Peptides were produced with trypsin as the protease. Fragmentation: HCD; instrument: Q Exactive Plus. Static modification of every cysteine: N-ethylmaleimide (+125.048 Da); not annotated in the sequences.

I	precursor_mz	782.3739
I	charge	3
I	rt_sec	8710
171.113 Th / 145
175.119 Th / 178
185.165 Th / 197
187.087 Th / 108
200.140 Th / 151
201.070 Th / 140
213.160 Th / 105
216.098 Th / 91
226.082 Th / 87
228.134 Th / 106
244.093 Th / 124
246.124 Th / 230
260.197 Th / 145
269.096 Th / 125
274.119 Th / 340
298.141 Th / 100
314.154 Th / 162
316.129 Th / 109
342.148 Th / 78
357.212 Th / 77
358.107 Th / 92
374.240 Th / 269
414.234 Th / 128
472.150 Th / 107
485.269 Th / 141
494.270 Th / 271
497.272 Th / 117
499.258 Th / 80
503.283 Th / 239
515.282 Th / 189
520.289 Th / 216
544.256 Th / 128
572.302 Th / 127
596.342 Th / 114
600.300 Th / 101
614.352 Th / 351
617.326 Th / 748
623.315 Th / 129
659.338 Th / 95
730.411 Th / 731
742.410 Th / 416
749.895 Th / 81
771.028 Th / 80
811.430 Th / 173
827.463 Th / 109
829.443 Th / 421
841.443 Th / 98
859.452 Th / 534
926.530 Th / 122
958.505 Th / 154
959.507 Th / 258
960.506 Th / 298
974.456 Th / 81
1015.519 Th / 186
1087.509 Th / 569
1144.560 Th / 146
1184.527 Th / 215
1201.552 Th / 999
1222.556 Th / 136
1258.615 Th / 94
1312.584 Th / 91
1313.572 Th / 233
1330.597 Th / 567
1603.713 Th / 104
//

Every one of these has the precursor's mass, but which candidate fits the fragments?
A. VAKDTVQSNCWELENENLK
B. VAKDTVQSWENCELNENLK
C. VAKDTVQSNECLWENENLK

VAKDTVQSWENCELNENLK, option B. Count of matched b and y ions: 12 for A, 20 for B and 11 for C.

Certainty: confident
Peak labels: y2 at 260.20, y3 at 374.24, y4 at 503.28, y5 at 617.33, y6 at 730.41, y7 at 859.45, y8 at 1087.51, y8^2 at 544.26, y9 at 1201.55, y10 at 1330.60, y12 at 1603.71, b2 at 171.11, b4 at 414.23, b5 at 515.28, b6 at 614.35, b7 at 742.41, b8 at 829.44, b9 at 1015.52, b10 at 1144.56, b11 at 1258.62, y3-17 at 357.21, y4-18 at 485.27, y5-17 at 600.30, y7-18 at 841.44, y9-17 at 1184.53, y10-18 at 1312.58, y10-17 at 1313.57, b5-18 at 497.27, b6-18 at 596.34, b8-18 at 811.43, b9-18^2 at 499.26, int(AK) at 200.14, int(QS) at 216.10, int(EN-18) at 226.08, int(VQ) at 228.13, int(EN) at 244.09, int(SW-28) at 246.12, int(SW) at 274.12, int(WE) at 316.13, int(CE) at 358.11, int(ENC) at 472.15